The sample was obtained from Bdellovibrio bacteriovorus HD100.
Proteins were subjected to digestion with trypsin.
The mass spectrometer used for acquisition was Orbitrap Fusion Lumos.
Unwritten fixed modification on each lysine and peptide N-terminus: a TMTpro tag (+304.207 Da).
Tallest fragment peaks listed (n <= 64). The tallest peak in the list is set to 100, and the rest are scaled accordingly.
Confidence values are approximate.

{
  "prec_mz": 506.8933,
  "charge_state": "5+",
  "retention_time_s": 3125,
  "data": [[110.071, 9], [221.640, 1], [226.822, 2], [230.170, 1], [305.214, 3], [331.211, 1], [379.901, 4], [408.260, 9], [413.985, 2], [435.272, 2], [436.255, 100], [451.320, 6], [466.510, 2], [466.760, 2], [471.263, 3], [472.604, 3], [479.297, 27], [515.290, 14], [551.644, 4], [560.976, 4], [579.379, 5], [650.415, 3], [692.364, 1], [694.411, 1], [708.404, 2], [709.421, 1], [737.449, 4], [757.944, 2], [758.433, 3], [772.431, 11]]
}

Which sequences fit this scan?
KREDFMQHISAGAK
Certainty: 99%

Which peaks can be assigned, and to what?
* 110.07 = imm. H
* 305.21 = cleaved tag
* 379.90 = b4³⁺
* 451.32 = y1
* 472.60 = b6³⁺
* 515.29 = b7³⁺
* 560.98 = b8³⁺
* 579.38 = y3
* 650.42 = y4
* 708.40 = b6²⁺
* 737.45 = y5
* 772.43 = b7²⁺

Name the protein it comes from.
Glyceraldehyde-3-phosphate dehydrogenase (gapdh, Q6MP20), residues 101 to 114.

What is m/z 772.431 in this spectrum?
The ion b7²⁺ gives the peak at m/z 772.431; it corresponds to the first 7 residues (KREDFMQ), charge 2+.

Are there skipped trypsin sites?
Cleavage did not occur after K1 and R2; the total is 2.

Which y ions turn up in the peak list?
y1, y3, y4 and y5.